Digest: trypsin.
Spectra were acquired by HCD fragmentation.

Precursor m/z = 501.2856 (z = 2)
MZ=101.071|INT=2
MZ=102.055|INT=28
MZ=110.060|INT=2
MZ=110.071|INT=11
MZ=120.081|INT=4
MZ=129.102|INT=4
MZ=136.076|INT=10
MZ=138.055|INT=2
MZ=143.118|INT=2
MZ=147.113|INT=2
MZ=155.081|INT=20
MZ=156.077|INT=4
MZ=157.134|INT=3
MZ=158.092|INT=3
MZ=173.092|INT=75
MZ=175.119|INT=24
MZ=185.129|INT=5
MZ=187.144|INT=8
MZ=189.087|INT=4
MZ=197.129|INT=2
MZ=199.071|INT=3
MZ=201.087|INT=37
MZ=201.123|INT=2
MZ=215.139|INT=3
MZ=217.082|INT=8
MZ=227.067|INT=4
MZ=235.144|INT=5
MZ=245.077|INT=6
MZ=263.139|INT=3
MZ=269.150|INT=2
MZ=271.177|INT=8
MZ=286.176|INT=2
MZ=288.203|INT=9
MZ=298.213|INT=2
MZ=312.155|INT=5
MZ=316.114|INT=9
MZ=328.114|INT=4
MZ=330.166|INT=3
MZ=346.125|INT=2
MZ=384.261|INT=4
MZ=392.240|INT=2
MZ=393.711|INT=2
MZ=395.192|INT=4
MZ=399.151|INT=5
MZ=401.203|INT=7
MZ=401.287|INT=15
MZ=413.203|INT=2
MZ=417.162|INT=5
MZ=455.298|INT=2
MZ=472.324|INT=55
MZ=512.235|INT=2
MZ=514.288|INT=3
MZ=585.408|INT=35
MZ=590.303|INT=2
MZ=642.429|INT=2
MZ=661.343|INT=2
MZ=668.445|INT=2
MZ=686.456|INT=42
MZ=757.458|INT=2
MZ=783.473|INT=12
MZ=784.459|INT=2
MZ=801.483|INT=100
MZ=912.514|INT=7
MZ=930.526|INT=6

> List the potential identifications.
AEDTLALLR
Reliability: 0.99

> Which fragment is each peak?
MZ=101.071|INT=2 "unknown"
MZ=102.055|INT=28 "immonium E"
MZ=110.060|INT=2 "unknown"
MZ=110.071|INT=11 "unknown"
MZ=120.081|INT=4 "unknown"
MZ=129.102|INT=4 "unknown"
MZ=136.076|INT=10 "unknown"
MZ=138.055|INT=2 "unknown"
MZ=143.118|INT=2 "unknown"
MZ=147.113|INT=2 "unknown"
MZ=155.081|INT=20 "unknown"
MZ=156.077|INT=4 "unknown"
MZ=157.134|INT=3 "internal LA-CO"
MZ=158.092|INT=3 "y1-NH3+"
MZ=173.092|INT=75 "a2+"
MZ=175.119|INT=24 "y1+"
MZ=185.129|INT=5 "internal LA"
MZ=187.144|INT=8 "internal TL-CO"
MZ=189.087|INT=4 "internal DT-CO"
MZ=197.129|INT=2 "internal TL-H2O"
MZ=199.071|INT=3 "internal DT-H2O"
MZ=201.087|INT=37 "b2+"
MZ=201.123|INT=2 "unknown"
MZ=215.139|INT=3 "internal TL"
MZ=217.082|INT=8 "internal DT"
MZ=227.067|INT=4 "internal ED-H2O"
MZ=235.144|INT=5 "unknown"
MZ=245.077|INT=6 "internal ED"
MZ=263.139|INT=3 "unknown"
MZ=269.150|INT=2 "unknown"
MZ=271.177|INT=8 "y2-NH3+"
MZ=286.176|INT=2 "internal TLA"
MZ=288.203|INT=9 "y2+"
MZ=298.213|INT=2 "internal LAL"
MZ=312.155|INT=5 "internal DTL-H2O"
MZ=316.114|INT=9 "b3+"
MZ=328.114|INT=4 "internal EDT-H2O"
MZ=330.166|INT=3 "internal DTL"
MZ=346.125|INT=2 "internal EDT"
MZ=384.261|INT=4 "y3-NH3+"
MZ=392.240|INT=2 "y7-H2O++"
MZ=393.711|INT=2 "unknown"
MZ=395.192|INT=4 "unknown"
MZ=399.151|INT=5 "b4-H2O+"
MZ=401.203|INT=7 "internal DTLA"
MZ=401.287|INT=15 "y3+"
MZ=413.203|INT=2 "unknown"
MZ=417.162|INT=5 "b4+"
MZ=455.298|INT=2 "y4-NH3+"
MZ=472.324|INT=55 "y4+"
MZ=512.235|INT=2 "b5-H2O+"
MZ=514.288|INT=3 "unknown"
MZ=585.408|INT=35 "y5+"
MZ=590.303|INT=2 "unknown"
MZ=642.429|INT=2 "unknown"
MZ=661.343|INT=2 "unknown"
MZ=668.445|INT=2 "y6-H2O+"
MZ=686.456|INT=42 "y6+"
MZ=757.458|INT=2 "unknown"
MZ=783.473|INT=12 "y7-H2O+"
MZ=784.459|INT=2 "y7-NH3+"
MZ=801.483|INT=100 "y7+"
MZ=912.514|INT=7 "y8-H2O+"
MZ=930.526|INT=6 "y8+"

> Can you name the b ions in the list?
b2, b3 and b4.

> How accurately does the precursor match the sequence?
The computed m/z is 501.2849; the error is therefore +1.3 ppm.

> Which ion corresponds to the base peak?
Peak at m/z 801.483, assigned y7+: the last 7 residues (DTLALLR), charge 1+.